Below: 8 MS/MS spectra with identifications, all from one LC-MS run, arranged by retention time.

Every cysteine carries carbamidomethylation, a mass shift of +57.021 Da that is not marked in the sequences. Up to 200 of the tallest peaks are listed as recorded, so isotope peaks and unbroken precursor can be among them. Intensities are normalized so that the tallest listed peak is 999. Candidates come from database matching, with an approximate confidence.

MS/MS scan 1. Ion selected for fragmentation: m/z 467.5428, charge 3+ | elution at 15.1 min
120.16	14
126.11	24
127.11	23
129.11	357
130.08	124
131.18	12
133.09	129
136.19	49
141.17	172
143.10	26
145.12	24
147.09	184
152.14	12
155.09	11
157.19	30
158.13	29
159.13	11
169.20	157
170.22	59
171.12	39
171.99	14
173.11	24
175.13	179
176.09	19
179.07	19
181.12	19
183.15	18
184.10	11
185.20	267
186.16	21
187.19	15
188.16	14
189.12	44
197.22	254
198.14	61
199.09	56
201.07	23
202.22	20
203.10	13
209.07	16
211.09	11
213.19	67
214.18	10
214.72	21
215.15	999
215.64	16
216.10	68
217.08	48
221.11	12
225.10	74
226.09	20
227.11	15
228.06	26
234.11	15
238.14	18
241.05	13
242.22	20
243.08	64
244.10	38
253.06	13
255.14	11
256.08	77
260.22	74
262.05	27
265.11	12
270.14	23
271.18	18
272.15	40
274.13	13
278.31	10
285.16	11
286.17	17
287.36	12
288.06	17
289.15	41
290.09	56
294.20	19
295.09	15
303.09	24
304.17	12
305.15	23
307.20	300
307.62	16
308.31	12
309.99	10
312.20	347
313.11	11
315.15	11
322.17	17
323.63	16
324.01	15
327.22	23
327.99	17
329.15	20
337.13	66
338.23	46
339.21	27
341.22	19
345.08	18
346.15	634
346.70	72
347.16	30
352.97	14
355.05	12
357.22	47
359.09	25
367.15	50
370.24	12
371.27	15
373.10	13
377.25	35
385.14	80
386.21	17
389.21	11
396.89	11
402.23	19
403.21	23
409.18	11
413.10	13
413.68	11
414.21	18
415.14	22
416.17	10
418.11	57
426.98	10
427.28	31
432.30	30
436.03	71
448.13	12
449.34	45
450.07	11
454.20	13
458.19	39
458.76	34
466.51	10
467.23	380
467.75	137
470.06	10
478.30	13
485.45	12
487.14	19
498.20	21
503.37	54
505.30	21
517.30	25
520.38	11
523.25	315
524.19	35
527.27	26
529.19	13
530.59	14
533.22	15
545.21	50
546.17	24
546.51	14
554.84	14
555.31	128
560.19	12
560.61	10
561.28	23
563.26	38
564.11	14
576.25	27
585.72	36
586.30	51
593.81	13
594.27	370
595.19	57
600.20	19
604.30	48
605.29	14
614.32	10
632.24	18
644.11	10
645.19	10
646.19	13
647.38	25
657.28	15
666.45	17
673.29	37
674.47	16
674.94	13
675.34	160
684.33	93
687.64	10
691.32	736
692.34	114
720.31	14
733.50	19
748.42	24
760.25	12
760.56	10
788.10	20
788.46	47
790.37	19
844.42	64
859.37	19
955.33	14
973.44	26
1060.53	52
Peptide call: LVQSECEGADHR
Probability correct: 0.90
Share of listed intensity explained: 12% | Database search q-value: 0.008 | Measured neutral mass: 1399.607 Da
Peak identities: 312.20 -> y2+, 185.20 -> a2+, 175.13 -> y1+, 555.31 -> y5+, 684.33 -> y6+, 213.19 -> b2+, 844.42 -> y7+, 1060.53 -> y9+, 427.28 -> y3+, 973.44 -> y8+, 498.20 -> y4+

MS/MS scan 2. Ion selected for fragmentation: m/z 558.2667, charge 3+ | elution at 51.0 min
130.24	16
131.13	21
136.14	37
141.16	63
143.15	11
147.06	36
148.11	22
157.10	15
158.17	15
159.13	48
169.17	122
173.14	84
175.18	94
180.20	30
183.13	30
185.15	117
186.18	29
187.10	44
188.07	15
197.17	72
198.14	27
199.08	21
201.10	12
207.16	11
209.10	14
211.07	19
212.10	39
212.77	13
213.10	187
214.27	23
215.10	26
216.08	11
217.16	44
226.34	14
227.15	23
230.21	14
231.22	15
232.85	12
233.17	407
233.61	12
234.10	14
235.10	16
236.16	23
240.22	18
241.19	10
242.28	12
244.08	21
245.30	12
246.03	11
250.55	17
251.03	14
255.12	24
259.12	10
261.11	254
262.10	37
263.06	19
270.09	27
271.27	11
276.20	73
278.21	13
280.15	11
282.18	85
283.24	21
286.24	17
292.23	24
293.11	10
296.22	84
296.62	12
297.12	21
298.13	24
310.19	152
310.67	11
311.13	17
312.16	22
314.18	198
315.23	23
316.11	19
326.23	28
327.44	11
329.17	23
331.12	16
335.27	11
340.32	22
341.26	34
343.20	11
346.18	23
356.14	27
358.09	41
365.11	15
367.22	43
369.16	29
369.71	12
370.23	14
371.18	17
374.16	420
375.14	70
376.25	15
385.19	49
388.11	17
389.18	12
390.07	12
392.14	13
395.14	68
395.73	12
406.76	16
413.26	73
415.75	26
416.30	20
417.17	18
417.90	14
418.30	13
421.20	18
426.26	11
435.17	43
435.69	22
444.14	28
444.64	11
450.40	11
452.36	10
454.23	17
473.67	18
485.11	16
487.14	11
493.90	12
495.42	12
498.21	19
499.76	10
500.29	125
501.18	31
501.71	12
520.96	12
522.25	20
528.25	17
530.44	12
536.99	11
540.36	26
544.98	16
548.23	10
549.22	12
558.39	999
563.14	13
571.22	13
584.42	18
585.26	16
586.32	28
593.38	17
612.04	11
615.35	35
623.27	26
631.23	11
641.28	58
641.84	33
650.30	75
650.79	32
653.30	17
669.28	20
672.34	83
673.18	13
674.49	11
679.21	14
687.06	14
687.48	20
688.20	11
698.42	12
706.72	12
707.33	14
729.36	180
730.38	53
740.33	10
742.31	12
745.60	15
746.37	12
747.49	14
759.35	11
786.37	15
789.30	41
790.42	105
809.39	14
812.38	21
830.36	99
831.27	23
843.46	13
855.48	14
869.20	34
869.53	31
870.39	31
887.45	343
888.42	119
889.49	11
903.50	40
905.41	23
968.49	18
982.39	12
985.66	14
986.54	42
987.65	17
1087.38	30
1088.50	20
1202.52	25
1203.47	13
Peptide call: M[Oxidation]LIPDTVGTGGDSHTR
Probability correct: 0.99
Share of listed intensity explained: 34% | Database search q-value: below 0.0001 | Measured neutral mass: 1671.778 Da
Peak identities: 374.16 -> b3+, 233.17 -> a2+, 887.45 -> y9+, 261.11 -> b2+, 729.36 -> y7+, 500.29 -> y4+, 888.42 -> y9+ isotope, 830.36 -> y8+, 175.18 -> y1+, 672.34 -> y6+, 650.30 -> y13++, 276.20 -> y2+, 413.26 -> y3+, 375.14 -> b3+ isotope, 641.28 -> y13-H2O++, 730.38 -> y7+ isotope, 986.54 -> y10+, 615.35 -> y5+, 501.18 -> y4+ isotope, 586.32 -> b5+, 1202.52 -> y12+, 831.27 -> y8+ isotope, 987.65 -> y10+ isotope, 1203.47 -> y12+ isotope, 843.46 -> b8+, 673.18 -> y6+ isotope

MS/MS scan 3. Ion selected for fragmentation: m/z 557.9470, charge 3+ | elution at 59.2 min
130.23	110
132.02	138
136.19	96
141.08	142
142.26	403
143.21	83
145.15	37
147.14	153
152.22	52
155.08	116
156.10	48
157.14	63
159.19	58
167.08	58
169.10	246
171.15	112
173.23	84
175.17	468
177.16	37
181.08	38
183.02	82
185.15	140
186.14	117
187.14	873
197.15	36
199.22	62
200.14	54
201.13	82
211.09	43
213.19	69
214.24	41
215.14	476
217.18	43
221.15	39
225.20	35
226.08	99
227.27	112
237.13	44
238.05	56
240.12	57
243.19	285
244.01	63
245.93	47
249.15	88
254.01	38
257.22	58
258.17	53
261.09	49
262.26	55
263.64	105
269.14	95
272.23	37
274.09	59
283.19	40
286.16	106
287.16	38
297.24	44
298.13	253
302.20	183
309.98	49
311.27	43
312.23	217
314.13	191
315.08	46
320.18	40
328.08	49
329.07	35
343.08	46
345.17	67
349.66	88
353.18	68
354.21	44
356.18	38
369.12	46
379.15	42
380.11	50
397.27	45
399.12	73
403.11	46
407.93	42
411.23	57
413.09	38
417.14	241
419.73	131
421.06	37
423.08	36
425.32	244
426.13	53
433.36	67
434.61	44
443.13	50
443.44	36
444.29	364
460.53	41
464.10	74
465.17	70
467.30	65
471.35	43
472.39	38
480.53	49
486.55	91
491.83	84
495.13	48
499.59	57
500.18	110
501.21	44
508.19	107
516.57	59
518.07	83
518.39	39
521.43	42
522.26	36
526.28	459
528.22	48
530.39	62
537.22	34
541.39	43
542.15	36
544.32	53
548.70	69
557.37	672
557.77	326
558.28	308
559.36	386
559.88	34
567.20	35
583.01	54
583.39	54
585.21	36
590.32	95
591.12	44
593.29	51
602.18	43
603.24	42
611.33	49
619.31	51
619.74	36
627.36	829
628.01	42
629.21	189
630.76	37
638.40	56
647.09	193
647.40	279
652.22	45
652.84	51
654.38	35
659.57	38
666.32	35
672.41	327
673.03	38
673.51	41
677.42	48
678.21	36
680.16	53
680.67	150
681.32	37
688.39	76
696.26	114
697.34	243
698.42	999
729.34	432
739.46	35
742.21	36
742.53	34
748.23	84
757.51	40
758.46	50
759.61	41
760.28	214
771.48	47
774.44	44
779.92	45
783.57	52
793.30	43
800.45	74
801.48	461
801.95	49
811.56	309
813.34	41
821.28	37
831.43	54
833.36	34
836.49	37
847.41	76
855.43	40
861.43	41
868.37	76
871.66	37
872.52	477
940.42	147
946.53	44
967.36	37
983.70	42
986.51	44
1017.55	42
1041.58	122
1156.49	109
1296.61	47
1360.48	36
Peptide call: ITPGM[Oxidation]DTEIATTLHR
Probability correct: 0.99
Share of listed intensity explained: 28% | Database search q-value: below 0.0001 | Measured neutral mass: 1670.819 Da
Peak identities: 698.42 -> y6+, 187.14 -> a2+, 627.36 -> y5+, 215.14 -> b2+, 175.17 -> y1+, 526.28 -> y4+, 729.34 -> y13++, 811.56 -> y7+, 425.32 -> y3+, 312.23 -> y2+ or b3+, 680.67 -> y12++ or b13++, 940.42 -> y8+, 185.15 -> b4++, 1041.58 -> y9+, 1156.49 -> y10+, 426.13 -> y3+ isotope, 861.43 -> b8+

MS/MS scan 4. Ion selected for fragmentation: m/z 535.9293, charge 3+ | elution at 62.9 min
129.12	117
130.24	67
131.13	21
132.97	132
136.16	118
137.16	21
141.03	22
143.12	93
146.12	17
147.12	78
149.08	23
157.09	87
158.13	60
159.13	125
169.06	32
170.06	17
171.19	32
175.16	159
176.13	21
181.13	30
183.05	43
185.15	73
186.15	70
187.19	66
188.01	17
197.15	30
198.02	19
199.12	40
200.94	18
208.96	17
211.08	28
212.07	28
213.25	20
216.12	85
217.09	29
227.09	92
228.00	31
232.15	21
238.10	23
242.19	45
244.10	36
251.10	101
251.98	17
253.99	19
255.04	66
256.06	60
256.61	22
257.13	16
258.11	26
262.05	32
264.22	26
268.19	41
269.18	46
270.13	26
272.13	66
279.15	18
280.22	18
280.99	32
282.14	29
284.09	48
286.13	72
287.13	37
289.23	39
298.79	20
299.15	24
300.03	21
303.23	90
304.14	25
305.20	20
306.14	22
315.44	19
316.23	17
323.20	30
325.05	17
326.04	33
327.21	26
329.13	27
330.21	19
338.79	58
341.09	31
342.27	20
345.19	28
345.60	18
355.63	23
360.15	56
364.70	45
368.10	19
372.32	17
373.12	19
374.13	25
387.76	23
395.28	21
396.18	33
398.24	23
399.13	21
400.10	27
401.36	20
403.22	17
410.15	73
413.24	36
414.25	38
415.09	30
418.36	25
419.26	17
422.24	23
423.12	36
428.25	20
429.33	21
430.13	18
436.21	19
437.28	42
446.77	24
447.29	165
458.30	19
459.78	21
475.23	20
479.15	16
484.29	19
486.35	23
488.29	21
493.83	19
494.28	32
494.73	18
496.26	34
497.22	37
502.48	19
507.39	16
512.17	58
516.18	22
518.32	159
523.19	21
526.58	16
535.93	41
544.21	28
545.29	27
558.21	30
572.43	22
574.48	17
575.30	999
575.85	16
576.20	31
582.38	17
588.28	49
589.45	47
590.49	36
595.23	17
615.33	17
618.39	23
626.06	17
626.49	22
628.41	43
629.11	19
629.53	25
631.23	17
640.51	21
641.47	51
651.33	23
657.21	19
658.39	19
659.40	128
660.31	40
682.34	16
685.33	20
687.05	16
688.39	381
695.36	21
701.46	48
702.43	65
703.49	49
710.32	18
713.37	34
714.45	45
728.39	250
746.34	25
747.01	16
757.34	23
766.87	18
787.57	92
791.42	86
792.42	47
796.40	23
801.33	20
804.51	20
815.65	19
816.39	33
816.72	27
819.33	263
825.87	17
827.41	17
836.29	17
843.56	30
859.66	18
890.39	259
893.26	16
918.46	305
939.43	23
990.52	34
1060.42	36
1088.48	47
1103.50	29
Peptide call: ERPEFCVLGASANR
Probability correct: 0.99
Share of listed intensity explained: 31% | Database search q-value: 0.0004 | Measured neutral mass: 1604.766 Da
Peak identities: 575.30 -> y6+, 688.39 -> y7+, 918.46 -> b7+, 819.33 -> b6+, 447.29 -> y4+, 175.16 -> y1+, 518.32 -> y5+, 659.40 -> b5+ or b12++, 787.57 -> y8+, 157.09 -> y1-H2O+, 791.42 -> a6+, 286.13 -> b2+, 1088.48 -> b9+, 289.23 -> y2+

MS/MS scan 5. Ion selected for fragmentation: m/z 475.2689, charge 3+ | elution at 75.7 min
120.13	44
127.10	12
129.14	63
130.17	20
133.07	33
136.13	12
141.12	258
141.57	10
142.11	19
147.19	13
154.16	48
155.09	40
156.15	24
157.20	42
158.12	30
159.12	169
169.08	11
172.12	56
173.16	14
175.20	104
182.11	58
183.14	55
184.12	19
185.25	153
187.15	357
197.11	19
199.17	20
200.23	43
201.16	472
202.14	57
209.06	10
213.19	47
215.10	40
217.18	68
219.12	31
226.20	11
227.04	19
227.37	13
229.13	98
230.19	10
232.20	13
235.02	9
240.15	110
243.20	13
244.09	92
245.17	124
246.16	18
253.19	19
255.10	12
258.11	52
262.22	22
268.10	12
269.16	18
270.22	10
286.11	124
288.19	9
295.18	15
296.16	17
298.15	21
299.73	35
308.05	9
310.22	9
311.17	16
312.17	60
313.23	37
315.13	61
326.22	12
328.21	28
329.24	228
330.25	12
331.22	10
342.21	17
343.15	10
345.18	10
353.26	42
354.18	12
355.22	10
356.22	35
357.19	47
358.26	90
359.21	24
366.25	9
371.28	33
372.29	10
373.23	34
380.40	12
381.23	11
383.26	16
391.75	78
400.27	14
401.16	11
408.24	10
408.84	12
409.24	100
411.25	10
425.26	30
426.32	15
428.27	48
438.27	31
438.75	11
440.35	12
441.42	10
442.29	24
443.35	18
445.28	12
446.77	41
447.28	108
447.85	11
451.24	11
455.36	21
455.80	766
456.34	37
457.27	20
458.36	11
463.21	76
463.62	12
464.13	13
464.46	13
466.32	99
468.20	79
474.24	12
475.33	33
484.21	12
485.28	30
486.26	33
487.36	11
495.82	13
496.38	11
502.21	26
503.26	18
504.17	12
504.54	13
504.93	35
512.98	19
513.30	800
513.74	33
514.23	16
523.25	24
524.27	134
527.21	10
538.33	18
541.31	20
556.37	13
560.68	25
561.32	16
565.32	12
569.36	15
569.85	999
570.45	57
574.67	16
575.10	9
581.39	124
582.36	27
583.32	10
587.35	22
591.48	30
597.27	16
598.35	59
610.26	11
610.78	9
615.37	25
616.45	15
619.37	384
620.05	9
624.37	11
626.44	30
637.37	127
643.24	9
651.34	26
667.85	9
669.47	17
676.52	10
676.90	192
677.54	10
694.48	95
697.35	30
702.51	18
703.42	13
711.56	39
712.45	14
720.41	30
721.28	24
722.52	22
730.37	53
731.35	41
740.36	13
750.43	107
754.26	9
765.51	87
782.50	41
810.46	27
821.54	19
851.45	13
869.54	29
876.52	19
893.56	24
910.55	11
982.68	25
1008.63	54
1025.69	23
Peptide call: ADVLDQALLRPGR
Probability correct: 0.99
Share of listed intensity explained: 44% | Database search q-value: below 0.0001 | Measured neutral mass: 1422.785 Da
Peak identities: 569.85 -> y10++, 513.30 -> y9++, 455.80 -> y8++, 619.37 -> y11++, 187.15 -> b2+, 329.24 -> y3+, 676.90 -> y12++, 159.12 -> a2+, 581.39 -> y5-NH3+, 286.11 -> b3+, 175.20 -> y1+, 694.48 -> y6-NH3+, 765.51 -> y7-NH3+, 598.35 -> y5+, 782.50 -> y7+, 711.56 -> y6+, 485.28 -> y4+, 582.36 -> y5-NH3+ isotope, 1025.69 -> y9+, 712.45 -> y6+ isotope

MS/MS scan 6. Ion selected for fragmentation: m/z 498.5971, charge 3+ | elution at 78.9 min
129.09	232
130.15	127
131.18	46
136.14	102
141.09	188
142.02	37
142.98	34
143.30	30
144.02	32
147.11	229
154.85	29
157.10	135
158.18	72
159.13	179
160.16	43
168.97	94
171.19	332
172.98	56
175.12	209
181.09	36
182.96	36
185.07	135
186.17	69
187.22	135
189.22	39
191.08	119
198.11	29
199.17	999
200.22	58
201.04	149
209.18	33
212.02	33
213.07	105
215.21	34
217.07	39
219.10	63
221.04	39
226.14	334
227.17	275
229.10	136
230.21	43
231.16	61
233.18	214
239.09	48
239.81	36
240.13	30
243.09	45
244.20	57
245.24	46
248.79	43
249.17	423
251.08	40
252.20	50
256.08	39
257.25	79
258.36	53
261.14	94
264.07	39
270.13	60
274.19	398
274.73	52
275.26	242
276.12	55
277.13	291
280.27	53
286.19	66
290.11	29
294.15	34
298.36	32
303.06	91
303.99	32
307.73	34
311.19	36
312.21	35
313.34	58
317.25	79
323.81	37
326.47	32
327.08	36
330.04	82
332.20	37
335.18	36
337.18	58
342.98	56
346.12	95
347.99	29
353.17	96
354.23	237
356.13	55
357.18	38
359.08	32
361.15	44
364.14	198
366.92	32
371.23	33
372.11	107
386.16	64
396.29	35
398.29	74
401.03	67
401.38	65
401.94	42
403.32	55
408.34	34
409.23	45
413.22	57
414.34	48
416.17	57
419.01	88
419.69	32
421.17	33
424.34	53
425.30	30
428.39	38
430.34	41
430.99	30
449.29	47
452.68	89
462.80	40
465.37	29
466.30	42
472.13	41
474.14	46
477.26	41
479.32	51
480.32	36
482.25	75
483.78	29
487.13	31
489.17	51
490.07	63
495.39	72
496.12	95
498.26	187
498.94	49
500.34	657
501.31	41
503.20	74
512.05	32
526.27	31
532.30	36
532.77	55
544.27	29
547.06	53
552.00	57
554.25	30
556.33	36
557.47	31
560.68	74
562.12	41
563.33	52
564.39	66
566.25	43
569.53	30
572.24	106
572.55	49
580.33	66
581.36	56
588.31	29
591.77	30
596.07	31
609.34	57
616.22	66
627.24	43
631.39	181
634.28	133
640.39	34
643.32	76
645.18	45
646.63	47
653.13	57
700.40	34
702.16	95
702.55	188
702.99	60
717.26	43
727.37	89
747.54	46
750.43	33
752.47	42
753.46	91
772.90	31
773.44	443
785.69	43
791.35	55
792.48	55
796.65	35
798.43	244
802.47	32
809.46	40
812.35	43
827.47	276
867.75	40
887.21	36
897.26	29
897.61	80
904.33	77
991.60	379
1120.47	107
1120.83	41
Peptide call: LLFESMAAMPQKK
Probability correct: 0.99
Share of listed intensity explained: 20% | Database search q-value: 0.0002 | Measured neutral mass: 1492.769 Da
Peak identities: 199.17 -> a2+, 773.44 -> y7+, 991.60 -> y9+, 275.26 -> y2+, 129.09 -> y1-H2O+, 147.11 -> y1+, 702.55 -> y6+, 631.39 -> y5+, 634.28 -> y11++, 1120.47 -> y10+, 572.24 -> b5-H2O+, 452.68 -> y8++, 792.48 -> b7+, 403.32 -> y3+

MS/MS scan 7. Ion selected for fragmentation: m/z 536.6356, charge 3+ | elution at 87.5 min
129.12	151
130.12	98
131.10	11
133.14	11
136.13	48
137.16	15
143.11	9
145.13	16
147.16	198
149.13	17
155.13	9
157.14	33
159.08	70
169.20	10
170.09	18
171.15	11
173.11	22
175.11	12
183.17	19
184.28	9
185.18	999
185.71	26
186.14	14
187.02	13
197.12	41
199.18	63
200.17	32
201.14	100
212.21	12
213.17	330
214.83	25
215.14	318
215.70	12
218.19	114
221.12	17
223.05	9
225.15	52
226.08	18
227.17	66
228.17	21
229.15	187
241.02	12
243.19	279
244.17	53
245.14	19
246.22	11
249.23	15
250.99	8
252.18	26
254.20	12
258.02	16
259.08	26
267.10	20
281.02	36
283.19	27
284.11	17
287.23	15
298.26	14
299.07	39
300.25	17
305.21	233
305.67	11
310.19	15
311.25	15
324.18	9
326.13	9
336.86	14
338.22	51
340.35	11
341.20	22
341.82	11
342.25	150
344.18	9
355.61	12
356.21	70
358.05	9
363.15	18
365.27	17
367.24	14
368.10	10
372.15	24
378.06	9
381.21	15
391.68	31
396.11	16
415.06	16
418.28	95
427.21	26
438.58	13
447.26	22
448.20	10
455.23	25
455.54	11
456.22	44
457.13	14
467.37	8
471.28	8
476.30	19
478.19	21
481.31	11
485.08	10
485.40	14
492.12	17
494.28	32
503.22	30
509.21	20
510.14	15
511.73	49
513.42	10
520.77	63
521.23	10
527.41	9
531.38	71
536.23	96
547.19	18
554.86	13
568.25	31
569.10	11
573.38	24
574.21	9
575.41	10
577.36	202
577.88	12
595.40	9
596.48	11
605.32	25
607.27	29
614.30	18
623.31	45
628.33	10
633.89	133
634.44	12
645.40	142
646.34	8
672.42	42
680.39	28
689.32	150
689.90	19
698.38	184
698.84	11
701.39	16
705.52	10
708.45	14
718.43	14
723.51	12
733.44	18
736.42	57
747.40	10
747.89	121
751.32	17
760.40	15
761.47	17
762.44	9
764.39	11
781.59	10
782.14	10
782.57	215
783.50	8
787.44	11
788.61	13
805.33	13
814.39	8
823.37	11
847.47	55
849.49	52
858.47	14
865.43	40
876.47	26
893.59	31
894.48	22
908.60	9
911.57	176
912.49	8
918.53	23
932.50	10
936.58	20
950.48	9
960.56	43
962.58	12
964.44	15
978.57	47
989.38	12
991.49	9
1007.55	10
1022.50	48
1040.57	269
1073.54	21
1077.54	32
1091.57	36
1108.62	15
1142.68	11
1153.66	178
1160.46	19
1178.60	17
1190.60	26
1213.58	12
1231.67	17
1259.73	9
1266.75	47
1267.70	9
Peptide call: IVELLEEHNLLSAK
Probability correct: 0.99
Share of listed intensity explained: 51% | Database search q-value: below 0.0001 | Measured neutral mass: 1606.885 Da
Peak identities: 185.18 -> a2+, 213.17 -> b2+, 1040.57 -> y9+, 305.21 -> y3+, 782.57 -> y7+, 577.36 -> y10++, 147.16 -> y1+, 698.38 -> y12++, 1153.66 -> y10+, 911.57 -> y8+, 129.12 -> y1-H2O+, 342.25 -> b3+, 689.32 -> y12-H2O++, 645.40 -> y6+, 633.89 -> y11++, 747.89 -> y13++, 218.19 -> y2+, 201.14 -> y2-NH3+, 418.28 -> y4+, 531.38 -> y5+, 520.77 -> y9++, 1266.75 -> y11+, 456.22 -> y8++, 1077.54 -> b9+, 391.68 -> y7++, 1190.60 -> b10+, 455.23 -> b4+, 1267.70 -> y11+ isotope, 646.34 -> y6+ isotope, 783.50 -> y7+ isotope, 912.49 -> y8+ isotope

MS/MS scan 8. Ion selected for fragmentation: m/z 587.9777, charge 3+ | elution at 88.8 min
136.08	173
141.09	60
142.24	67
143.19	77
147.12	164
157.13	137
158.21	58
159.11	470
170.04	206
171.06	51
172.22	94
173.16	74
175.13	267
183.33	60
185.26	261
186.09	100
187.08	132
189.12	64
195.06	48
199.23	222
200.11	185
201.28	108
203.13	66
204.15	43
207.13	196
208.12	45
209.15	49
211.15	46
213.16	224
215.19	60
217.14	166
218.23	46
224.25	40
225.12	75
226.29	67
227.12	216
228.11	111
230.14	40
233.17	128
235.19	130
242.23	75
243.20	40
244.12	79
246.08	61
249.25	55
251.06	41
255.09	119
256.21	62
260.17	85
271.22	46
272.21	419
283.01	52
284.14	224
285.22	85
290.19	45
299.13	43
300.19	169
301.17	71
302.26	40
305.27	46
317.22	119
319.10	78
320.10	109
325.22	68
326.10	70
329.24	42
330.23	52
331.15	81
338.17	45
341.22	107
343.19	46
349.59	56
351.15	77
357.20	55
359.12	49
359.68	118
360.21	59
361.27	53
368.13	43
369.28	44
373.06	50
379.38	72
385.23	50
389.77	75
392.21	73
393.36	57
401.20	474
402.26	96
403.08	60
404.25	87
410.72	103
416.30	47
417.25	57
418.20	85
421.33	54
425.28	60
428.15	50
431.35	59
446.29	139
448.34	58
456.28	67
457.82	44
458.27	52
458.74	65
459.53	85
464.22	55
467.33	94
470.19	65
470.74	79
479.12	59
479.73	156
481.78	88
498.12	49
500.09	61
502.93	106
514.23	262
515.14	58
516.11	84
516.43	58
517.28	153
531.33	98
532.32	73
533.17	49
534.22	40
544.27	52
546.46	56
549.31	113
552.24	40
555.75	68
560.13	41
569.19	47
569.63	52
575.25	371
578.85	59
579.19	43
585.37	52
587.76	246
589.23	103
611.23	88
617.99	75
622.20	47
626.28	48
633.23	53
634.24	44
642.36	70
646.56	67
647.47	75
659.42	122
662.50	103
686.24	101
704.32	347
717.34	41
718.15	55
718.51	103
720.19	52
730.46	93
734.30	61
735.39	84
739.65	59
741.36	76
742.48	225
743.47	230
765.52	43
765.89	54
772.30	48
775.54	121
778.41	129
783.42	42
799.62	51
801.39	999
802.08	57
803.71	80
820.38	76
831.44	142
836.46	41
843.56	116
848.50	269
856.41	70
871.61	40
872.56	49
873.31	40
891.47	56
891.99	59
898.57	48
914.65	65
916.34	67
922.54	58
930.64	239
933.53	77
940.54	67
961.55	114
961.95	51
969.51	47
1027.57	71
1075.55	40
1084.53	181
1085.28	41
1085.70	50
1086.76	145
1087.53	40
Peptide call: WLLQHGLLPEEEAAR
Probability correct: 0.99
Share of listed intensity explained: 26% | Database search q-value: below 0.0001 | Measured neutral mass: 1760.911 Da
Peak identities: 801.39 -> y7+, 401.20 -> y7++, 159.11 -> imm(W), 272.21 -> a2+, 575.25 -> y5+, 704.32 -> y6+, 848.50 -> b7+, 175.13 -> y1+, 514.23 -> y9++, 1084.53 -> y10+, 300.19 -> b2+, 446.29 -> y4+, 157.13 -> y1-H2O+, 317.22 -> y3+, 961.55 -> b8+, 481.78 -> b8++, 611.23 -> y11++, 735.39 -> b6+, 1027.57 -> y9+

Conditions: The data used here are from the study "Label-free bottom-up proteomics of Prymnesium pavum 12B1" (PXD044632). Species: Prymnesium parvum. Sample details: strain: 12B1; material: lyophilized cell pellet; extract: tryptic peptides (urea/SDS lysate). The enzyme used for digestion was trypsin. Note that the data were acquired on Orbitrap Fusion with HCD fragmentation. Expect fragment mass errors of up to 0.5 m/z.